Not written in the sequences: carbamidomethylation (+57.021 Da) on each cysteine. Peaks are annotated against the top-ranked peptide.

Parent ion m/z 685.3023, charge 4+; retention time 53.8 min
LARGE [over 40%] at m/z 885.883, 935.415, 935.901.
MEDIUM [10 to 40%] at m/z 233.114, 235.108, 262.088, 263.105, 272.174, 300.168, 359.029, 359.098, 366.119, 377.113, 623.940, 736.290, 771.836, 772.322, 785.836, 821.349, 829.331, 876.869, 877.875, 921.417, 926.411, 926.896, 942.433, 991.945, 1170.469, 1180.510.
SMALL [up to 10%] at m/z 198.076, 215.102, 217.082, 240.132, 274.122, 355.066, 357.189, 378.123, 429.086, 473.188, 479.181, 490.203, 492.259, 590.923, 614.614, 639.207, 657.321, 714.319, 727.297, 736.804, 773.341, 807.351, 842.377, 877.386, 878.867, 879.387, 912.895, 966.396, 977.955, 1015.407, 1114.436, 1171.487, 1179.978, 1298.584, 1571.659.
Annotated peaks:
- 215.10: y(2)-18
- 217.08: internal-TD
- 233.11: y(2)
- 235.11: internal-DF-28
- 262.09: internal-CT
- 263.11: internal-DF
- 272.17: a(2)
- 274.12: internal-IC
- 300.17: b(2)
- 357.19: b(3)
- 377.11: internal-DCT
- 473.19: internal-EDVE
- 479.18: internal-TDFD
- 590.92: b(14)^3
- 623.94: b(15)^3
- 657.32: b(5)
- 714.32: b(11)^2
- 771.84: b(12)^2
- 821.35: b(13)^2
- 876.87: b(14)-18^2
- 885.88: b(14)^2
- 926.41: b(15)-18^2
- 926.90: b(15)-17^2
- 935.42: b(15)^2
- 991.95: b(16)^2
- 1015.41: b(8)-18
- 1170.47: b(9)
- 1171.49: b(19)-17^2
- 1298.58: b(10)
Leading candidate: LWGYHDCTHKEDVEVICTDFDV - secure, 99%
Theoretical neutral mass: 2737.1789 Da | Intensity explained: 56% | Cleavages seen: 12 of 21 | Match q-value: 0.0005 | Protein match: CD5 antigen-like (Cd5l, Q9QWK4) | Protein's organism: Mus musculus

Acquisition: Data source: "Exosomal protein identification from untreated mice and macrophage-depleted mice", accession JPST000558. The analysed material came from Mus musculus. Exosomes isolated from mouse plasma; proteomic LC-MS/MS on a Q Exactive. Sample conditions: material: plasma-derived exosomes; treatment: untreated. Protease used: trypsin. Instrument | Q Exactive.